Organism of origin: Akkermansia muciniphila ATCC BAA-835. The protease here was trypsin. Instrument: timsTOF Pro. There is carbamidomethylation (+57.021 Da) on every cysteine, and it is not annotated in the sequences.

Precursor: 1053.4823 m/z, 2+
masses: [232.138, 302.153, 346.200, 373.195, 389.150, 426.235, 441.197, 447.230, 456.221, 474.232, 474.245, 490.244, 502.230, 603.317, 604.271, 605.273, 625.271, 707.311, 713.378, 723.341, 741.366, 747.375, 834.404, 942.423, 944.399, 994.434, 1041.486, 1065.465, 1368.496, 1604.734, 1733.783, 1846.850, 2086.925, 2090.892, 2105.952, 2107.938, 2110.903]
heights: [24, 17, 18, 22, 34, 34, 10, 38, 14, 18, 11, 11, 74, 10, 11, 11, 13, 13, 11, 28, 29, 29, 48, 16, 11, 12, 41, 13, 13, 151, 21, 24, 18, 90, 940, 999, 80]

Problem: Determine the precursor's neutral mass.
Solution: 2104.950 Da, i.e. (m/z − 1.00728) × 2.

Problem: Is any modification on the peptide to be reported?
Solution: None to report.

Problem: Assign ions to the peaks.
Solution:
232.14 y2 +GR
447.23 y5 +SGA
603.32 y7 +GV
747.38 y9 +GS
834.40 y10 +S
994.43 y11 +C
1065.47 y12 +A
1604.73 y17
1733.78 y18 +E
1846.85 y19 +L
373.20 b4
502.23 b5 +E
942.42 b9
1041.49 b10 +V
2105.95 p

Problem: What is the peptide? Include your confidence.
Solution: AGMLEPEDVVACSGSGVSGAGR
Confidence: 99%
Other candidates: none

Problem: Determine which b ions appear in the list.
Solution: b4, b5, b9 and b10.

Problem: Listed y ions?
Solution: y2, y5, y7, y9, y10, y11, y12, y17, y18 and y19.